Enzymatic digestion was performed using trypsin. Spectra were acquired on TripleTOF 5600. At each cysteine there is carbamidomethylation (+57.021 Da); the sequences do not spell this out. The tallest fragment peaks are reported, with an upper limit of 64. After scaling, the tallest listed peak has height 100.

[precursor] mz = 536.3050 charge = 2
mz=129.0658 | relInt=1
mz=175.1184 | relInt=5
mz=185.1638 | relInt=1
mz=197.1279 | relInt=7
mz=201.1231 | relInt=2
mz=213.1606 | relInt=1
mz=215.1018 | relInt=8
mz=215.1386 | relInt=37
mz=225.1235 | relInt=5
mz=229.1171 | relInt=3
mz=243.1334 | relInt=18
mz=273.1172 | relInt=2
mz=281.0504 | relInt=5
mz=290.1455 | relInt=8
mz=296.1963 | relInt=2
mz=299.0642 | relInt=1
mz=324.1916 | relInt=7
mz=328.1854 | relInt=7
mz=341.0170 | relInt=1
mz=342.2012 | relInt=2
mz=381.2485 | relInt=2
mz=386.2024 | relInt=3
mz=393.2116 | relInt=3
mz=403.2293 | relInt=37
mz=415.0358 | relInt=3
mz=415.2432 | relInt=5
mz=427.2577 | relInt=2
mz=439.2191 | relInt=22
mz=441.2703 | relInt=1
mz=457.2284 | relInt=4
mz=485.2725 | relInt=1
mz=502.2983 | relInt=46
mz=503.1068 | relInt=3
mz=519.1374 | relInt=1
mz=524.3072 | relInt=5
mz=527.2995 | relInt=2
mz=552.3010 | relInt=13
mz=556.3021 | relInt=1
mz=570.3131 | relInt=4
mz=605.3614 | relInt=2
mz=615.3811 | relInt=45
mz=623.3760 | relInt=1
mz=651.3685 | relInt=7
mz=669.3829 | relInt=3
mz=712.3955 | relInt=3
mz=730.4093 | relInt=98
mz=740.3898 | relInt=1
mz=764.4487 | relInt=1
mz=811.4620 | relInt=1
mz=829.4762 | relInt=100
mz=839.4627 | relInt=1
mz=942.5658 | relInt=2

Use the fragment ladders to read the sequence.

The precursor's neutral mass is 1070.595 Da, given m/z 536.3050 and charge 2+.

y ions in order from the C-terminus, measured from water plus a proton (19.018):
y1 175.1184: +156.1006 = R
y2 290.1455: +115.0271 = D
y3 403.2293: +113.0838 = L/I
y4 502.2983: +99.0690 = V
y5 615.3811: +113.0828 = L/I
y6 730.4093: +115.0282 = D
y7 829.4762: +99.0669 = V
y8 942.5658: +113.0896 = L/I
From: last y ion; to: whole peptide (MH+); difference: 129.04 = E

b series, read from the N-terminus, starting from a proton (1.007):
b2 243.1334: +242.1261 = tentatively E + L/I, or K + N, order unknown
b3 342.2012: +99.0678 = V
b4 457.2284: +115.0272 = D
b5 570.3131: +113.0847 = L/I
b6 669.3829: +99.0698 = V
Difference between MH+ less water and the last b ion: 384.21 = unidentified residues

This spectrum was matched to EIVDLVLDR, which has a computed mass of 1070.597 Da. These steps cannot tell L from I.

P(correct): 99%
Assignments: y1 (175.1184) | int IV-CO (185.1638) | int DL-CO (201.1231) | int IV (213.1606) | int VD (215.1018) | a2 (215.1386) | b2-H2O (225.1235) | int DL (229.1171) | b2 (243.1334) | y2-NH3 (273.1172) | y2 (290.1455) | b3-H2O (324.1916) | int IVD (328.1854) | b3 (342.2012) | y3-NH3 (386.2024) | y3 (403.2293) | y7++ (415.2432) | int VDLV (427.2577) | b4-H2O (439.2191) | int IVDL (441.2703) | b4 (457.2284) | y4-NH3 (485.2725) | y4 (502.2983) | p-H2O++ (527.2995) | b5-H2O (552.3010) | b5 (570.3131) | y5 (615.3811) | b6-H2O (651.3685) | b6 (669.3829) | y6-H2O (712.3955) | y6 (730.4093) | b7-H2O (764.4487) | y7-H2O (811.4620) | y7 (829.4762) | y8 (942.5658)